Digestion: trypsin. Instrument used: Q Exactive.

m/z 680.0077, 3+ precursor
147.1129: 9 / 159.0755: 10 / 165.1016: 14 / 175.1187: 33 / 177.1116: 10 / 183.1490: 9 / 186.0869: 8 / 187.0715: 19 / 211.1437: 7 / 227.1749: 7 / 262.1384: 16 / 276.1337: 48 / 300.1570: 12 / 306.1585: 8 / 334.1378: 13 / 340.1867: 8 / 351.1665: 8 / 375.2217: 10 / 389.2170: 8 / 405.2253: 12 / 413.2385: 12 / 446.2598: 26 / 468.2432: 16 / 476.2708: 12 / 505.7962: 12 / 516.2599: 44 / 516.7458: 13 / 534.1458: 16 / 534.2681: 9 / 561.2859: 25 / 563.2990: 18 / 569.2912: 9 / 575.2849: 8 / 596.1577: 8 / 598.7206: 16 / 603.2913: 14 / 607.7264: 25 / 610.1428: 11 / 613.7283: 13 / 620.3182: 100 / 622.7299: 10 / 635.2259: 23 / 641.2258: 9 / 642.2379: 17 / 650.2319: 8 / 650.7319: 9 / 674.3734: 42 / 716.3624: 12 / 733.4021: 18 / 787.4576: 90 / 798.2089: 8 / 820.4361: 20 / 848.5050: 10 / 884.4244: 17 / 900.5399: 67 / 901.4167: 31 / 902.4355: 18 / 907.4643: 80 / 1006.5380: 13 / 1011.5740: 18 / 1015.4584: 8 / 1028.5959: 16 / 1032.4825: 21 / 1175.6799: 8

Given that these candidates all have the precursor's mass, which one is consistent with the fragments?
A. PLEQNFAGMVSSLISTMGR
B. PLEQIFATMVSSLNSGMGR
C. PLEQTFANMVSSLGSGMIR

Candidate C.

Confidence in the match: firm, 99%
Identified fragments: 175.12 = y1, 183.15 = a2, 211.14 = b2, 340.19 = b3, 468.24 = b4, 476.27 = y4, 563.30 = y5, 569.29 = b5, 603.29 = y6-NH3, 620.32 = y6, 716.36 = b6, 733.40 = y7, 820.44 = y8, 884.42 = b8-NH3, 907.46 = y9, 1006.54 = y10, 1015.46 = b9-NH3, 1032.48 = b9